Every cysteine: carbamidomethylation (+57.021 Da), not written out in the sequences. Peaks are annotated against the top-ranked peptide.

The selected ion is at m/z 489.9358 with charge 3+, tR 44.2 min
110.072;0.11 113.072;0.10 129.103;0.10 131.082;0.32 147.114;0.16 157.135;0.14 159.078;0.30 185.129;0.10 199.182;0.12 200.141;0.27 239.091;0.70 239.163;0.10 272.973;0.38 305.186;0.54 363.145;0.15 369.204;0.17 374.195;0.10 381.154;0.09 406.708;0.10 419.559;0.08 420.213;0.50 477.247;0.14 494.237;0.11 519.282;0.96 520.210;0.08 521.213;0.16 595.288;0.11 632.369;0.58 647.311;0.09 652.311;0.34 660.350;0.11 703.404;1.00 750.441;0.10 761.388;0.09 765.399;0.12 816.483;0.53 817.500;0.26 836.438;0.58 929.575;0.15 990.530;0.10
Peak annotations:
immonium H 110.07
y1-H2O 129.10
a2 131.08
y1 147.11
internal-LA-CO 157.14
b2 159.08
internal-LA 185.13
y3 305.19
internal-ENH-H2O 363.15
b7-H2O 2+ 374.20
internal-ENH 381.15
y4 420.21
internal-ENHL 494.24
y5 519.28
b5-H2O 521.21
y6 632.37
b6 652.31
y7 703.40
b7 765.40
y8 816.48
b8 836.44
y9 929.58
Match: GTENHLLAIVN(+0.98)GTK
Match confidence: 0.99
Could also be: nothing close
Mods: deamidation on N11
Precursor error: +8.6 ppm
Intensity explained: 70%
Residues the ladder does not order: G1-T2, E3-H5, G12-T13

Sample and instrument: Biological source: Homo sapiens. Digested with trypsin. Frag. method: HCD.